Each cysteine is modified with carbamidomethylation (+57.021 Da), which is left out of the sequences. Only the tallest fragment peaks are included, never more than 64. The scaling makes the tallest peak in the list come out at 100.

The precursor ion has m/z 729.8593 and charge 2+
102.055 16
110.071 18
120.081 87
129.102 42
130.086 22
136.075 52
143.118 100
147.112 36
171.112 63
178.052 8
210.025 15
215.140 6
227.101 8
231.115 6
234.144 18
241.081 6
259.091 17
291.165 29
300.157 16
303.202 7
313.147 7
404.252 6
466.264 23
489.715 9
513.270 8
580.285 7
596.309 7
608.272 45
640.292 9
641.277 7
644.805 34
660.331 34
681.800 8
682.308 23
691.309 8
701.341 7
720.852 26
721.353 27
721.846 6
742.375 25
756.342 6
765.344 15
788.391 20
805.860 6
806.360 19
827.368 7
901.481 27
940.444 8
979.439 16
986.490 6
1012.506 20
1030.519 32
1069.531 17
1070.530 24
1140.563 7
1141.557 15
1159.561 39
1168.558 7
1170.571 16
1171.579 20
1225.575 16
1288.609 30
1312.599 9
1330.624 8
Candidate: unidentified

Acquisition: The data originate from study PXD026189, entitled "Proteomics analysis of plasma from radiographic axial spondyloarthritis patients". The biological source of the sample is Homo sapiens. Plasma proteomics of biologic-naive axial spondyloarthritis patients before and during treatment with the TNF inhibitor adalimumab, sampled at baseline, day 3-5, week 2 and week 14. Patients were classified as responders or non-responders by ASAS20 at week 14 to find markers of treatment effect and response. Sample conditions: material: depleted plasma; treatment: adalimumab; clinical group: axial spondyloarthritis, responder. The proteins had been digested by trypsin. Measurements were performed with Q Exactive HF as the instrument.